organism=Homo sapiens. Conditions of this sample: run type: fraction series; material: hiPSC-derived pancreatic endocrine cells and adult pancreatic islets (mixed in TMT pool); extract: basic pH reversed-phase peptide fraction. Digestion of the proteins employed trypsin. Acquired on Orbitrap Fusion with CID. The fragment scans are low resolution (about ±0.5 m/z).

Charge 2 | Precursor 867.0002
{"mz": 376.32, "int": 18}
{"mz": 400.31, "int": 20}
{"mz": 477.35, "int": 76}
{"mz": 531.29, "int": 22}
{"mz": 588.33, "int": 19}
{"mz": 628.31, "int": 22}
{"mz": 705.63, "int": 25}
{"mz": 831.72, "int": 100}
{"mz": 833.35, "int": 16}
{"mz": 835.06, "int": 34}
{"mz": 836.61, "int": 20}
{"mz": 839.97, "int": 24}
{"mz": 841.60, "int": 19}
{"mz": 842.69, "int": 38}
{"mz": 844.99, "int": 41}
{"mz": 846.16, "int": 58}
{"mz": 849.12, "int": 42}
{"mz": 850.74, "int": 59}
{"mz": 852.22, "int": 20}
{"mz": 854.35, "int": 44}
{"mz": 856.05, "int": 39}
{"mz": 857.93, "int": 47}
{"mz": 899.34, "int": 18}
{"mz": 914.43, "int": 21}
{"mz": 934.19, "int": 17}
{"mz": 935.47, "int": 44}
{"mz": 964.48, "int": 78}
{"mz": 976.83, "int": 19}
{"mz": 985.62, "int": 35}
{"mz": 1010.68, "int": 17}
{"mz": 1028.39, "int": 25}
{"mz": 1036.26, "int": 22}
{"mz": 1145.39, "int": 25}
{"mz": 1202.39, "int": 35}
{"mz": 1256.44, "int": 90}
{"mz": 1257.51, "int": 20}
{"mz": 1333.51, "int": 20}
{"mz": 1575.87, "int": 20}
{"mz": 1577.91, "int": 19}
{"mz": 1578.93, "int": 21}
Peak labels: y1 +K(+229.16) = 376.32, y2 +T = 477.35, y6 = 935.47, y8 +PL = 1145.39, y9 +G = 1202.39, y10 +M = 1333.51, b2 +(+229.16)-GL = 400.31, b3 +M = 531.29, b4 +G = 588.33, b7 +PLT = 899.34, b8 +E = 1028.39, b10 +LD = 1256.44, prec-H2O++ = 857.93, b10 isotope = 1257.51
Proposed peptide: (+229.16)-GLMGPLTELDTK(+229.16)
Estimated probability: 0.99
Alternative assignments: n/a
PTMs: a TMT 6/10/11-plex tag on the N-terminus and a TMT 6/10/11-plex tag on K12 | Formula: C71[13C]8H135N15[15N]2O23S | Calculated mass: 1731.9847 Da | Mass error: +0.7 ppm | Bonds covered: 8 of 11 | From protein: Transcriptional adapter 3 (TADA3, O75528) | Organism: Homo sapiens | Measured neutral mass: 1731.986 Da | Order taken from the database: G1-L2, P5-L6, L9-D10